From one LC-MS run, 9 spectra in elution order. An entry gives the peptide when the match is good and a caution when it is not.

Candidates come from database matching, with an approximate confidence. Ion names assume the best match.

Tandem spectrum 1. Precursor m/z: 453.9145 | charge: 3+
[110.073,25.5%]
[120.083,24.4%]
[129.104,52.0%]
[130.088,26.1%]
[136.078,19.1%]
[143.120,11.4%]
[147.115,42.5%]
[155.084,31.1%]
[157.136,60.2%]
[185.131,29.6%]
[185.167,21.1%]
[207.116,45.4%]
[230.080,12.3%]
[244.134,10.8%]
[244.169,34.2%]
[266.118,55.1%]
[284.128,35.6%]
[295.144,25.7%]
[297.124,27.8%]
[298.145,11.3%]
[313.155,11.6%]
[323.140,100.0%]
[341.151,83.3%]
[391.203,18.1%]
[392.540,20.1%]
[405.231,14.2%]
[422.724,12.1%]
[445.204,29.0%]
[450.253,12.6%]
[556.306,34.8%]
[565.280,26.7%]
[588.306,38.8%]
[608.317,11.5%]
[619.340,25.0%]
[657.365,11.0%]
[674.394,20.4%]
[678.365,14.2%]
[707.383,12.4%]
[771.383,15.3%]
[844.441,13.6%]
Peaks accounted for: y1 +K at 147.115 | y6 at 608.317 | y7 +Y at 771.383 | y11++ at 588.306 | y11+++ at 392.540 | b2 +IA at 185.131 | y1-H2O at 129.104 | y1-NH3 at 130.088 | y7-CH4SO at 707.383 | y8-CH4SO at 844.441 | y11-CH4SO++ at 556.306 | a2 at 157.136 | PGIH internal at 405.231 | imm H at 110.073 | imm Y at 136.078
Call: IAPGIHYTM[Oxidation]GGVK
Certainty: 90%
Alternative assignments: -
Matched intensity: 37%; Order not shown by the fragments: I1-A2, P3-H6, T8-V12

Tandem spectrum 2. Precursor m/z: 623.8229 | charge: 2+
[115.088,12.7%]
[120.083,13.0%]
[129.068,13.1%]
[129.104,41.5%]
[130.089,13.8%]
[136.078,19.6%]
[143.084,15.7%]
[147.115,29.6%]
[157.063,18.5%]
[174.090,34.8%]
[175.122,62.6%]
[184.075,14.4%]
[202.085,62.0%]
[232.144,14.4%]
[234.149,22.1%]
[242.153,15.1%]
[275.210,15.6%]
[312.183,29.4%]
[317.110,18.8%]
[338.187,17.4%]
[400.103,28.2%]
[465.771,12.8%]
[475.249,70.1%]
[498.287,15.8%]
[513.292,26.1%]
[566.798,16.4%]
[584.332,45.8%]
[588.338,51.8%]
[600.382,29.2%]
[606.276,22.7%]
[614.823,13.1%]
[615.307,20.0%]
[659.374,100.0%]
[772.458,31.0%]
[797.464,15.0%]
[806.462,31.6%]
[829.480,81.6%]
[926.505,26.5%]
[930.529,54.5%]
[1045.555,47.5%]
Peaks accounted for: y1 +R at 175.122 | y2 +H at 312.183 | y3 +Y at 475.249 | y4 +I at 588.338 | y5 +A at 659.374 | y6 +L at 772.458 | y7 +G at 829.480 | y8 +T at 930.529 | y8++ at 465.771 | y9 +D at 1045.555 | y10++ +S at 566.798 | b2 +NS at 202.085 | b2-H2O at 184.075 | a2 at 174.090 | precursor-H2O++ at 614.823 | precursor-NH3++ at 615.307 | GLA internal at 242.153 | imm Y at 136.078
Call: NSDTGLAIYHR
Certainty: 99%
Alternative assignments: -
Matched intensity: 60%; From protein: Gluconokinase (gntK, A0A7Z8CZ53); Order not shown by the fragments: none

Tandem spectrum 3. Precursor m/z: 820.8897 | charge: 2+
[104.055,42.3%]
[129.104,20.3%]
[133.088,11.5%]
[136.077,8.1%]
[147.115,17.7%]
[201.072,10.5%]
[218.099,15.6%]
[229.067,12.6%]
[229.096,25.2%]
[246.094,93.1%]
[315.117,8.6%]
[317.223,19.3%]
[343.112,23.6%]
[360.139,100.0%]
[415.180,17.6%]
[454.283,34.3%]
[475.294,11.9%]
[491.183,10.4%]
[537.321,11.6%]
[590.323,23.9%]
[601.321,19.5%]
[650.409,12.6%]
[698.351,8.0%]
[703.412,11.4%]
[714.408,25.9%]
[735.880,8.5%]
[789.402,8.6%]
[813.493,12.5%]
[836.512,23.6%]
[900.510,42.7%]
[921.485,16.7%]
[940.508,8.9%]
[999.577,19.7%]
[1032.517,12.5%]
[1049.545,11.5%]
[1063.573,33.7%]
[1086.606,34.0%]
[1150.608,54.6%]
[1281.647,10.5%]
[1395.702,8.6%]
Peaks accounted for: y1 +K at 147.115 | y3 +GL at 317.223 | y4 +H at 454.283 | y5 +M[Oxidation] at 601.321 | y6 +L at 714.408 | y8 +SV at 900.510 | y9 +Y at 1063.573 | y10 +S at 1150.608 | y11 +M at 1281.647 | y12 +N at 1395.702 | y12++ at 698.351 | b2 +MN at 246.094 | b3 +N at 360.139 | b4 +M at 491.183 | y1-H2O at 129.104 | y5-CH4SO at 537.321 | y6-CH4SO at 650.409 | y8-CH4SO at 836.512 | y9-CH4SO at 999.577 | y10-CH4SO at 1086.606 | b2-NH3 at 229.067 | b3-NH3 at 343.112 | a2 at 218.099 | NN internal at 229.096 | imm M at 104.055 | imm Y at 136.077
Call: MNNMSYSVLM[Oxidation]HGLK
Certainty: 90%
Alternative assignments: -
Matched intensity: 81%; Order not shown by the fragments: M1-N2, S7-V8, G12-L13

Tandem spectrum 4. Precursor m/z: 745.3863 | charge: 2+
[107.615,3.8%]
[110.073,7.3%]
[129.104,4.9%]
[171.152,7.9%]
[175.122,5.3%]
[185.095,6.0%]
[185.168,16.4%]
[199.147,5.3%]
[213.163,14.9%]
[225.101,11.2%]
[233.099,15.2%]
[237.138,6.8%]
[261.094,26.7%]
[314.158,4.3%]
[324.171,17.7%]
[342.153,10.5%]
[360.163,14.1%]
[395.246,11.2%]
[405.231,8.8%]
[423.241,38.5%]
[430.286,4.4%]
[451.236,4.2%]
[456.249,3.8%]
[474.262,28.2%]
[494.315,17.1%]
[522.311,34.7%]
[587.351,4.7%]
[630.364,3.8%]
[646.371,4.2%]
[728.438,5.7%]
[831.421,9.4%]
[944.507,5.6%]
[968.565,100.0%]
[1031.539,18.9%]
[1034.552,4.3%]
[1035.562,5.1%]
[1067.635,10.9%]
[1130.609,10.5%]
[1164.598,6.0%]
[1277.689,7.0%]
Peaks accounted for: y4 at 474.262 | y5 +L at 587.351 | y7 +DE at 831.421 | y8 +L at 944.507 | y9 +S at 1031.539 | y10 +V at 1130.609 | b2 +EM at 261.094 | b3 +V at 360.163 | y1-H2O at 129.104 | y4-H2O at 456.249 | b3-H2O at 342.153 | a2 at 233.099
Call: EMVVSLDELPTEK
Certainty: 99%
Alternative assignments: -
Matched intensity: 29%; Order not shown by the fragments: E1-M2, D7-E8, P10-K13

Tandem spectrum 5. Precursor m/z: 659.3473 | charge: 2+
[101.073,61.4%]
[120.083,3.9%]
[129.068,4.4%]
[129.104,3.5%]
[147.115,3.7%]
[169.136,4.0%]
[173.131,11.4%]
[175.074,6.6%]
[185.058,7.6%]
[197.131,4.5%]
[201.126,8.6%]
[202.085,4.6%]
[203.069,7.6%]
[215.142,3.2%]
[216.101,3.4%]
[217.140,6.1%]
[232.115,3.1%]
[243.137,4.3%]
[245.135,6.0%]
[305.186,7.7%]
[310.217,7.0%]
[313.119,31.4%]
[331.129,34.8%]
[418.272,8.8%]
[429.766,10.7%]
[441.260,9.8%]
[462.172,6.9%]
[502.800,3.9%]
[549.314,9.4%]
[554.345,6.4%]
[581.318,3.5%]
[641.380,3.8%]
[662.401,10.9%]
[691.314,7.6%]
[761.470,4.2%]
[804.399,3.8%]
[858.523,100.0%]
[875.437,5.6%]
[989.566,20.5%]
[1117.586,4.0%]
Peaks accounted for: y1 +K at 147.115 | y6 at 691.314 | y7 +I at 804.399 | y8 +A at 875.437 | b2 +SI at 201.126 | y1-H2O at 129.104 | a2 at 173.131
Call: SIIEAIGGWDEK
Certainty: 90%
Alternative assignments: -
Matched intensity: 10%; Order not shown by the fragments: S1-I2, I3-E4, G7-E11
Looks chimeric with: DSQMPVLMLSAK, charge 2, m/z 660.34; its peaks: b2 at 203.069 | y3 at 305.186 | b3 at 331.129 | y4 at 418.272 | b4 at 462.172 | y5 at 549.314 | y6 at 662.401 | y7 at 761.470 | y8 at 858.523 | y9 at 989.566

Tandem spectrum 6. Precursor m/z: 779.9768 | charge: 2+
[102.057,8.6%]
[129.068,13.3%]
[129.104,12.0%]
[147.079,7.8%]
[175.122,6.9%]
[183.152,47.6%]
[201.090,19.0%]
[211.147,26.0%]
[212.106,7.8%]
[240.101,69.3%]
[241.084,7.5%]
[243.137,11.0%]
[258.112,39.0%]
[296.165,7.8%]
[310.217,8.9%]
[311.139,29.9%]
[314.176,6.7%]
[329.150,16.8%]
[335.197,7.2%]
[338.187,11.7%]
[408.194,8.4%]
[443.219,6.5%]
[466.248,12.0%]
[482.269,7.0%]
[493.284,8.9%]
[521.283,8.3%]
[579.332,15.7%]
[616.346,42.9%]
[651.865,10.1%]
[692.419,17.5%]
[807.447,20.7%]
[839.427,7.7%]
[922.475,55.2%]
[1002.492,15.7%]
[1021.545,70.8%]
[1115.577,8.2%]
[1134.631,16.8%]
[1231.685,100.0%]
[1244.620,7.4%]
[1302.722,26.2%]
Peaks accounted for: none made
Call: not identified

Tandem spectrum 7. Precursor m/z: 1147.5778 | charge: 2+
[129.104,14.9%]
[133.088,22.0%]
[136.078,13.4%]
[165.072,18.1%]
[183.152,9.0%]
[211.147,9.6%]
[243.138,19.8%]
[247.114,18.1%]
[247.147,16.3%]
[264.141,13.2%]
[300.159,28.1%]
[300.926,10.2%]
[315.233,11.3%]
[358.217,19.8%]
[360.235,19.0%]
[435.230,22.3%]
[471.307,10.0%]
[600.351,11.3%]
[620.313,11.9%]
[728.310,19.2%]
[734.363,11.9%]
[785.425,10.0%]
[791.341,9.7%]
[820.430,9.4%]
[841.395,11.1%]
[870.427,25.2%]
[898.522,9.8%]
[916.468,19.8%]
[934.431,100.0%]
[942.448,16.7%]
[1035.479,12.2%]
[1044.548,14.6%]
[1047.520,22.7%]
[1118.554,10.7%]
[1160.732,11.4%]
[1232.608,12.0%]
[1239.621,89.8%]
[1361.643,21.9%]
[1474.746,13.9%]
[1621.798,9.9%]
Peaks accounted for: y8 at 934.431 | y9 +L at 1047.520 | y10 +A at 1118.554 | y11 +N at 1232.608 | y12 +E at 1361.643 | y14 +FI at 1621.798 | y16++ +PL at 916.468 | b2 +IE at 243.138 | b3 +G at 300.159 | b7 at 820.430 | y1-H2O at 129.104 | y8-CH4SO at 870.427 | b9-H2O at 1044.548 | PLF internal at 358.217 | PLFIE internal at 600.351 | imm Y at 136.078
Call: IEGYPLFIENALPGEEM[Oxidation]EVK
Certainty: 90%
Alternative assignments: -
Matched intensity: 46%; Order not shown by the fragments: I1-E2, P5-L6, P13-K20

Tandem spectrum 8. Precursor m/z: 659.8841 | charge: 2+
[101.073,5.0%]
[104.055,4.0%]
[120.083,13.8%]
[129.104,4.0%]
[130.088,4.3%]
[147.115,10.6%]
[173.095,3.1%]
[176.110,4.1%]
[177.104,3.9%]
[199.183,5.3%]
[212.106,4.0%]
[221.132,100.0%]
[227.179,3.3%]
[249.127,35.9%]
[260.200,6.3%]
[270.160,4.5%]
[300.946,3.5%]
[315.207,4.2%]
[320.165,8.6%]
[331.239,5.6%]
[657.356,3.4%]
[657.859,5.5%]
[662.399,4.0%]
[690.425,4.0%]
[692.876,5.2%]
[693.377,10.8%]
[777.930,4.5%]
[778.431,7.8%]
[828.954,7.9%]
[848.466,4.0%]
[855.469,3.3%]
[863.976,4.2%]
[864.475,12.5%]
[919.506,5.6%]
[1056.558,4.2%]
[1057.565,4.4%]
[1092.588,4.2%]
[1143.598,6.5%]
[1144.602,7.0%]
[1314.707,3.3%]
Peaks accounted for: y6 at 690.425 | y9 +EC[Carbamidomethyl]L at 1092.588 | b2 +LL at 227.179 | a2 at 199.183
Call: LLEC[Carbamidomethyl]LTTIISR
Certainty: 30%
Alternative assignments: LLEC[Carbamidomethyl]LTTILSR [30%]
Mass alone cannot separate the I and L versions.

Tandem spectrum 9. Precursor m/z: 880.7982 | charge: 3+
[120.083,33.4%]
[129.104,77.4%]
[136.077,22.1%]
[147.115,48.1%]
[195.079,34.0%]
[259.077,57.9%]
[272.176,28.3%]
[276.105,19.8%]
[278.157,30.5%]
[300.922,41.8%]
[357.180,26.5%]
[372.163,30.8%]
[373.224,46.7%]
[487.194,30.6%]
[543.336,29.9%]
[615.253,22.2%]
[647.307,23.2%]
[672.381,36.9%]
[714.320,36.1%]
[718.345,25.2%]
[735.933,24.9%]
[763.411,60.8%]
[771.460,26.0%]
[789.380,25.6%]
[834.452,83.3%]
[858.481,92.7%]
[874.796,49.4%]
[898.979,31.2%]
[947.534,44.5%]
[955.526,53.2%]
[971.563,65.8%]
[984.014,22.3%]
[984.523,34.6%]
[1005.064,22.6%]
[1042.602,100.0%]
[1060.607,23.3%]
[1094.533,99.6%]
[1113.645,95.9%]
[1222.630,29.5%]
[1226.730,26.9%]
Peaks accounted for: y1 +K at 147.115 | y2 +M at 278.157 | y9 at 1094.533 | y10 +K at 1222.630 | y15++ at 898.979 | y16++ +L at 955.526 | y17++ +V at 1005.064 | b2 +QM[Oxidation] at 276.105 | y1-H2O at 129.104 | b2-NH3 at 259.077 | b3-NH3 at 372.163 | b4-NH3 at 487.194 | b5-NH3 at 615.253 | b6-NH3 at 714.320 | precursor-H2O+++ at 874.796 | LDQ internal at 357.180 | imm F at 120.083 | imm Y at 136.077
Call: QM[Oxidation]LDQVLSIFNIKPDYDLNVMK
Certainty: 90%
Alternative assignments: -
Matched intensity: 42%; Order not shown by the fragments: Q1-M2, L3-Q5, S8-I12, P14-V20

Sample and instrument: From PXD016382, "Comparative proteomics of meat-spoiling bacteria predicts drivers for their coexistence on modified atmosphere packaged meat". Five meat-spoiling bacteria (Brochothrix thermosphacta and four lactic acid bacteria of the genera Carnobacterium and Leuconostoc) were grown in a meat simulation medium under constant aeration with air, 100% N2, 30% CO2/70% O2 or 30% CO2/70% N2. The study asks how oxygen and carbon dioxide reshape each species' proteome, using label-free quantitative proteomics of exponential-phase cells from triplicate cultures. Sample details: material: bacterial cells; medium: meat simulation medium; time: exponential growth phase. Enzymatic digestion was performed using trypsin. MS/MS on Q Exactive HF-X, fragmentation by HCD.